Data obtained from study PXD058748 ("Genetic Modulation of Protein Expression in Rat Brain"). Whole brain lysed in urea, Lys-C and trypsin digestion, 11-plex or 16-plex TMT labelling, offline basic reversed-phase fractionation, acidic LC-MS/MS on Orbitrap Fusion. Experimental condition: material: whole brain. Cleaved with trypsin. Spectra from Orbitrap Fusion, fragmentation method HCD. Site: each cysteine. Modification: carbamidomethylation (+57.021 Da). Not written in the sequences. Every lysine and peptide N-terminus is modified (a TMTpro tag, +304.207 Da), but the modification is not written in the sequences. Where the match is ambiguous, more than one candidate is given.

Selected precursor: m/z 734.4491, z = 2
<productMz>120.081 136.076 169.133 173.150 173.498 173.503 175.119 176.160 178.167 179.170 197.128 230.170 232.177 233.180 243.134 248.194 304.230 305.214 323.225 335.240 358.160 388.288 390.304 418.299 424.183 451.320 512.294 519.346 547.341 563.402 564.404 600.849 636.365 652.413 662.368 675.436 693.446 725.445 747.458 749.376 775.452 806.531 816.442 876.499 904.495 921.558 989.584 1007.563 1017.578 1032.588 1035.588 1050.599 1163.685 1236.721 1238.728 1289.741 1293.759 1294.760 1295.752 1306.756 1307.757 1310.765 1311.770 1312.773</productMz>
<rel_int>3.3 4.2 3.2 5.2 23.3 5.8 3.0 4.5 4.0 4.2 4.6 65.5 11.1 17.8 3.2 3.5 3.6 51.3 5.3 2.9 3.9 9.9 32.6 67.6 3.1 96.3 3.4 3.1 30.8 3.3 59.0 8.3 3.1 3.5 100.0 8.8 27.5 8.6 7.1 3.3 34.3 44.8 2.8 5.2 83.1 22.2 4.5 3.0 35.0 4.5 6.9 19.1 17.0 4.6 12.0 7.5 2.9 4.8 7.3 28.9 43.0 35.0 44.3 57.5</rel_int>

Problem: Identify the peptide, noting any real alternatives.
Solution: LEDLELK 85% or IEDLELK 10%
These differ only by I and L, which have the same mass.

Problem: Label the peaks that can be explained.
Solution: {"451.320": "y1", "564.404": "y2", "693.446": "y3", "806.531": "y4", "921.558": "y5", "1050.599": "y6", "418.299": "b1", "547.341": "b2", "662.368": "b3", "775.452": "b4", "904.495": "b5", "1017.578": "b6", "675.436": "y3-H2O", "1032.588": "y6-H2O", "390.304": "a1", "519.346": "a2", "747.458": "a4", "876.499": "a5", "989.584": "a6", "725.445": "precursor-H2O++", "243.134": "internal LE", "358.160": "internal EDL", "305.214": "whole tag"}

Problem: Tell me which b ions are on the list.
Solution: b1, b2, b3, b4, b5 and b6.